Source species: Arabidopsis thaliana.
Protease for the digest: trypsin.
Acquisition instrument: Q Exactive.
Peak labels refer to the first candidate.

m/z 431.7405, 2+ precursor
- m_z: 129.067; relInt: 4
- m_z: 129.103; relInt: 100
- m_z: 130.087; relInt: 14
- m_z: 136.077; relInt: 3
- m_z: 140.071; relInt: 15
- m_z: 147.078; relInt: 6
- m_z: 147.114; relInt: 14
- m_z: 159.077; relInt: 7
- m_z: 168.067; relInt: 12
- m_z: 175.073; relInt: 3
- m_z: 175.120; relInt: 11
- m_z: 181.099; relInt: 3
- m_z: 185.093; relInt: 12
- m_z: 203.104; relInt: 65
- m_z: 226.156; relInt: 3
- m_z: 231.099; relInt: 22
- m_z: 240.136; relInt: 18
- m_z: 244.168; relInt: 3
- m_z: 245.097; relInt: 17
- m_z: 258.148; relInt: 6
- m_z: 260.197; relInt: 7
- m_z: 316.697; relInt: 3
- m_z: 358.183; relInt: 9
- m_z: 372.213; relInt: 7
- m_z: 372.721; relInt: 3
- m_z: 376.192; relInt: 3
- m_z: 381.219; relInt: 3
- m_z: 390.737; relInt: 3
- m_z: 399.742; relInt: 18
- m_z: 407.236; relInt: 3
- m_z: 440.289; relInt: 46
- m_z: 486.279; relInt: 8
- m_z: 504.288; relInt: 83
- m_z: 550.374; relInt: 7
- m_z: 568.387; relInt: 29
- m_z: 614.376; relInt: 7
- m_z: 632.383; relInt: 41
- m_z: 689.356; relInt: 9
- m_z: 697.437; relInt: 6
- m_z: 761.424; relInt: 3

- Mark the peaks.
  - 129.103: y1-H2O
- 504.288: y4
- 203.104: a2
- 440.289: y4-CH4SO
- 632.383: y5
- 568.387: y5-CH4SO
- 231.099: b2
- 240.136: internal-EK-H2O
- 399.742: p-CH4SO 2+
- 245.097: internal-PM[+15.9949]
- 130.087: y1-NH3
- 147.114: y1
- 358.183: internal-PM[+15.9949]L
- 486.279: y4-H2O
- 260.197: y2
- 372.213: y6-H2O 2+
- 258.148: internal-EK
- 761.424: y6
- 407.236: y3
- 381.219: y6 2+
- 316.697: y5 2+
- 226.156: internal-KP

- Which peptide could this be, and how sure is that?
  TEKPM[+15.9949]LK 0.99